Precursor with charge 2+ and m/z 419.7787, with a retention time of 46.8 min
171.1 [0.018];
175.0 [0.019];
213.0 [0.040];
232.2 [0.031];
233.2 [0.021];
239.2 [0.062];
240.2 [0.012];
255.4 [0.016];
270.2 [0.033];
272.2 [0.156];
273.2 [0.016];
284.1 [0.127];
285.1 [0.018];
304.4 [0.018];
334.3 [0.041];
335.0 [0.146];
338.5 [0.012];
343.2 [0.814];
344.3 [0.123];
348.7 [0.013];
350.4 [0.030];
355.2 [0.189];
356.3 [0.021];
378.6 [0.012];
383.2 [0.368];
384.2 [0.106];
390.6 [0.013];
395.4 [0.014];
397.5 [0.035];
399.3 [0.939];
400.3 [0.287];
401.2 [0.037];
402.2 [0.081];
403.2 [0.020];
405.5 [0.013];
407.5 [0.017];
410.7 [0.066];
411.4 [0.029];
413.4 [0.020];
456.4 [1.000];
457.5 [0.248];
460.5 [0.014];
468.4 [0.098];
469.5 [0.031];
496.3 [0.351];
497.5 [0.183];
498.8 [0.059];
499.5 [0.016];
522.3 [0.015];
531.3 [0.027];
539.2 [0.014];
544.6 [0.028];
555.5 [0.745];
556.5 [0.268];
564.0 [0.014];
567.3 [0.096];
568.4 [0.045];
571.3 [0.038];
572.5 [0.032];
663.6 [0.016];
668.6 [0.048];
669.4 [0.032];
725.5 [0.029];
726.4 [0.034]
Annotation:
272.2: y2+
284.1: b3+
335.0: y6++
343.2: y3+
383.2: b4+
384.2: b4+ M+1
410.7: parent-H2O++
456.4: y4+
457.5: y4+ M+1
468.4: a5+
496.3: b5+
555.5: y5+
556.5: y5+ M+1
567.3: b6+
568.4: b6+ M+1
668.6: y6+
725.5: y7+
Possible peptides:
1. LGIVLAPR 99%
PTMs: none; Monoisotopic mass: 837.5436 Da; Matched intensity: 63%; Backbone bonds with an ion: 6 of 7; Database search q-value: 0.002; From protein: Large ribosomal subunit protein uL1 (rpl1P, R9T3J3); Observed mass: 837.543 Da; Stretches of unproven order: P7-R8

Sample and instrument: Sample origin: Methanomassiliicoccus luminyensis B10. Sample details: strain: B10 (DSM 25720); material: cell pellet; medium: Mpt1 medium with 16.7 mM trimethylamine; setting: anoxic batch culture, H2/CO2 80:20, 37 °C, dark; time: early exponential growth phase; extract: whole-cell protein, SDS-PAGE in-gel digest. enzyme=trypsin. Fragmentation was carried out by CID, with LTQ Orbitrap as the instrument. Fragments were measured at unit resolution, so match them within 0.5 m/z.